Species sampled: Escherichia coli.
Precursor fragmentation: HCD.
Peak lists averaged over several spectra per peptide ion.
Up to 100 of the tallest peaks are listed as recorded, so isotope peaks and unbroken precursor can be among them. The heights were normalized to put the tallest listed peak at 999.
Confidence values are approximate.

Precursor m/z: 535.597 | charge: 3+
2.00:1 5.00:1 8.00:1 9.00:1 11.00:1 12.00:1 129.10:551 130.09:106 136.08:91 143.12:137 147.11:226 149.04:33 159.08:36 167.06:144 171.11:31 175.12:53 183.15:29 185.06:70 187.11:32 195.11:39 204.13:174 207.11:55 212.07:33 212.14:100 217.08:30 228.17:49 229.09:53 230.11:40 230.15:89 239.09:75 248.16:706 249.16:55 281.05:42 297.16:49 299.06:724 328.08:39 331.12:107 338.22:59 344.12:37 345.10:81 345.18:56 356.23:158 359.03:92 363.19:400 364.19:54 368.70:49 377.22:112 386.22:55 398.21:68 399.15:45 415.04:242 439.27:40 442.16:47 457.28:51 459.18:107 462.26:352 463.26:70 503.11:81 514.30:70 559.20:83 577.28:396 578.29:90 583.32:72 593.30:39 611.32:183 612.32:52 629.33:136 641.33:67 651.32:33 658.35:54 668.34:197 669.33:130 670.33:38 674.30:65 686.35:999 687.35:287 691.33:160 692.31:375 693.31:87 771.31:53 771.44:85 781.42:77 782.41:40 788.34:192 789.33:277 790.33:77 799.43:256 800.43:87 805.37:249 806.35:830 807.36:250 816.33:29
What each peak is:
mz,ion
147.11,y1+ +K
248.16,y2+ +T
363.19,y3+ +D
462.26,y4+ +V
577.28,y5+ +D
692.31,y6+ +N(+0.98)
806.35,y7+ +N
228.17,b2+ +KV
356.23,b3+ +Q
457.28,b4+ +T
514.30,b5+ +G
629.33,b6+ +D
686.35,b7+ +G
799.43,b8+ +I
129.10,y1-H2O+
130.09,y1-NH3+
230.15,y2-H2O+
345.18,y3-H2O+
674.30,y6-H2O+
788.34,y7-H2O+
789.33,y7-NH3+
338.22,b3-H2O+
439.27,b4-H2O+
611.32,b6-H2O+
668.34,b7-H2O+
781.42,b8-H2O+
782.41,b8-NH3+
658.35,a7+
771.44,a8+
143.12,int(GI-CO)
159.08,int(TG)
171.11,int(GI)
217.08,int(DT)
230.11,int(QT)
331.12,int(TGDG)
345.10,int(NN(+0.98)D)
249.16,y2+ isotope
364.19,y3+ isotope
463.26,y4+ isotope
578.29,y5+ isotope
612.32,b6-H2O+ isotope
669.33,b7-H2O+ isotope
670.33,b7-H2O+ 2nd isotope
687.35,b7+ isotope
693.31,y6+ isotope
790.33,y7-NH3+ isotope
800.43,b8+ isotope
807.36,y7+ isotope
Best hit: KVQTGDGINN(+0.98)DVDTK
Estimated confidence: 65%
Also possible: KVQTGDGIN(+0.98)NDVDTK (confidence 35%)
Protein match: Uncharacterized protein YbgS (ybgS, P0AAV6)
Protein's organism: Escherichia coli